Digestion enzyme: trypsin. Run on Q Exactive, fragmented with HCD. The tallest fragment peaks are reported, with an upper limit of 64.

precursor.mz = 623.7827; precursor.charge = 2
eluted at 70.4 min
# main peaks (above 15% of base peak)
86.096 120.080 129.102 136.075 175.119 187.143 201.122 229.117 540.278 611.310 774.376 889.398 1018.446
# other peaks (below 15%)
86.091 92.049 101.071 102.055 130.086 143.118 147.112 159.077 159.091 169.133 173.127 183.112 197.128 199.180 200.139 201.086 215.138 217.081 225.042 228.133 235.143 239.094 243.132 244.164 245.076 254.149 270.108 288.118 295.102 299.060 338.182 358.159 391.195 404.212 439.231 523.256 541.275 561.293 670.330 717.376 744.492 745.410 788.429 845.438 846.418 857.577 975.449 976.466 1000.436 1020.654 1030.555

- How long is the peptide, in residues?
  A total of 10 residues.

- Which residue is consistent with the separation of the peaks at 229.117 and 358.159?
  They sit 129.042 apart, and that matches glutamate (E) (residue mass 129.043).

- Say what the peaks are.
  y1 175.119, y2 338.182, y3 439.231, y4 540.278, y5 611.310, y6 774.376, y7 889.398, y8 1018.446, b2 229.117, b3 358.159, y4-17 523.256, y8-18 1000.436, a2 201.122, int(LE-28) 215.138, int(ED-28) 217.081, int(LE) 243.132, int(ED) 245.076, imm L/I 86.096, imm E 102.055, imm Y 136.075

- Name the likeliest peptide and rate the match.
  DLEDYATTYR (very high, 99%)

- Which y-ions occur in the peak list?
  y1, y2, y3, y4, y5, y6, y7 and y8.